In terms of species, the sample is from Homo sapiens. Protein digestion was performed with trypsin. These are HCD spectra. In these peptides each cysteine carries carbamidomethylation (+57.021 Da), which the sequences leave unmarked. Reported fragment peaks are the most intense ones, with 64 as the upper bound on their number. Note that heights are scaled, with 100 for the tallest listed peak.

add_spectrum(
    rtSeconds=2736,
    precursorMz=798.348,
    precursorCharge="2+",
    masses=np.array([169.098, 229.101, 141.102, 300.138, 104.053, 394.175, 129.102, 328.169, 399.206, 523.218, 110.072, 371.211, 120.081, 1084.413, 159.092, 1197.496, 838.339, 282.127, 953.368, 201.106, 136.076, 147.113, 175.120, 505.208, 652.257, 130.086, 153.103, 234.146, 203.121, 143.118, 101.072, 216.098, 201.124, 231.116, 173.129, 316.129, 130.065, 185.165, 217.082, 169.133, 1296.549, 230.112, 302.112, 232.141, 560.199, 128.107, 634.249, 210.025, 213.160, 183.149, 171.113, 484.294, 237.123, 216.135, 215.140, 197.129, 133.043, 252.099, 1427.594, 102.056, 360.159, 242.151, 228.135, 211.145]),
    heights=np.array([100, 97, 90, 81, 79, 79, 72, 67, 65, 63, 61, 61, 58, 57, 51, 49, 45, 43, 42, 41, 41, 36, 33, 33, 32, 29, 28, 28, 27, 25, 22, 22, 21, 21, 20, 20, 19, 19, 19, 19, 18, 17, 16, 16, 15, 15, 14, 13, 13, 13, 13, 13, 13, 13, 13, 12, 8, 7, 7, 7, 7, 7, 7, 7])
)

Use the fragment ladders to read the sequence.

A precursor at m/z 798.348 with charge 2+ means a neutral mass of 1594.681 Da.

y series (read from the C-terminus; start 19.018, water plus a proton):
y1 147.113: +128.095 = K
y2 234.146: +87.033 = S
y3 394.175: +160.029 = C(+57.02)
y4 523.218: +129.043 = E
y5 652.257: +129.039 = E
y6 838.339: +186.082 = W
y7 953.368: +115.029 = D
y8 1084.413: +131.045 = M
y9 1197.496: +113.083 = L/I
y10 1296.549: +99.053 = V
y11 1427.594: +131.045 = M
Subtracting the last y ion from MH+: 168.09 = a gap, perhaps A + P

b ladder, starting at 1.007 for a proton, read from the N-terminus:
b2 169.098: +168.091 = a gap, perhaps A + P
b3 300.138: +131.040 = M
b4 399.206: +99.068 = V

Partial sequence: {168.091}MVLMDWEECSK. Mass does not tell L from I, so L stands for either.

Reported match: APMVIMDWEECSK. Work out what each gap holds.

168.091 = AP (calculated 168.090)
The peptide's calculated mass is 1594.683 Da.

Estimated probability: 0.99
Marked peaks:
102.056,immonium E
104.053,immonium M
129.102,y1-18
130.086,y1-17
133.043,immonium C(cam)
141.102,a2
147.113,y1
159.092,immonium W
169.098,b2
185.165,internal-VI-28
201.106,internal-PM-28
203.121,internal-MV-28
213.160,internal-VI
216.135,y2-18
229.101,internal-PM
231.116,internal-MV
234.146,y2
282.127,b3-18
300.138,b3
302.112,internal-DW
316.129,internal-WE
328.169,internal-PMV
360.159,internal-IMD
371.211,a4
394.175,y3
399.206,b4
505.208,y4-18
523.218,y4
560.199,internal-DWEE
634.249,y5-18
652.257,y5
838.339,y6
953.368,y7
1084.413,y8
1197.496,y9
1296.549,y10
1427.594,y11